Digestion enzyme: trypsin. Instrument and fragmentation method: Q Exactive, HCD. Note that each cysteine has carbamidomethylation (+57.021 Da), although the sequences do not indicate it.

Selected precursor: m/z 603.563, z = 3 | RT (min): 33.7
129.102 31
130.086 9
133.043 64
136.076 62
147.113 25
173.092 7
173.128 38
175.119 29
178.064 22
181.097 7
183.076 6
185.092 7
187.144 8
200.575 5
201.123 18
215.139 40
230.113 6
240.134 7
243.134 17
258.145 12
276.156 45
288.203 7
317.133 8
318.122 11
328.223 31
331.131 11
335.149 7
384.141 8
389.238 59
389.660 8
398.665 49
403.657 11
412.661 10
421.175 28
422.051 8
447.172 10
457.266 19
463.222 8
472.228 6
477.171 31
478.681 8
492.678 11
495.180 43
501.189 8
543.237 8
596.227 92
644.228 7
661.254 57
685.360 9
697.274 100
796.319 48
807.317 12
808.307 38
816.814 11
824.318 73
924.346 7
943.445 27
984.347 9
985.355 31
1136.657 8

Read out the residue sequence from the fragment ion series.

The neutral mass calculated from the precursor m/z 603.563 and charge 3+ is 1807.667 Da.

The y ladder begins at 19.018 (water plus a proton) and is read from the C-terminus:
y1 175.119: +156.101 = R
y2 335.149: +160.030 = C(+57.02)
y3 495.180: +160.031 = C(+57.02)
y4 596.227: +101.047 = T
y5 697.274: +101.047 = T
y7 985.355: +288.081 = maybe C(+57.02) + Q; order not shown
Gap between the last y ion and the whole peptide (MH+): 823.32 = a stretch of undetermined residues

Here is the b series, read from the N-terminus and starting from a proton (1.007):
b? 477.171: +476.164 = a stretch of undetermined residues
b? 661.254: +184.083 = maybe P + S; order not shown
b? 824.318: +163.064 = Y
b? 984.347: +160.029 = C(+57.02)

b 984.347 plus y 697.274 differs from the neutral mass plus two protons by 128.06 = Q

Combined: {476.164}{184.083}YCQTTCCR. These steps give only the mass of each gap.

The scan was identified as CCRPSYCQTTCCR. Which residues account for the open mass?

Gap 476.164 -> C(+57.02)C(+57.02)R (476.162)
Gap 184.083 -> PS (184.085)
Its calculated mass is 1807.668 Da, and the precursor gives 1807.667.

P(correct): 99%
Assignments: y(1) (175.12); y(2) (335.15); y(3) (495.18); y(4) (596.23); y(5) (697.27); y(7) (985.36); b(3) (477.17); b(5) (661.25); b(5)^2 (331.13); b(6) (824.32); b(6)^2 (412.66); b(7) (984.35); b(7)^2 (492.68); y(2)-17 (318.12); y(6)-18 (807.32); y(6)-17 (808.31); b(5)-17 (644.23); b(6)-18^2 (403.66); a(1) (133.04); a(6) (796.32); PS internal (185.09); QT internal (230.11); immonium Y (136.08)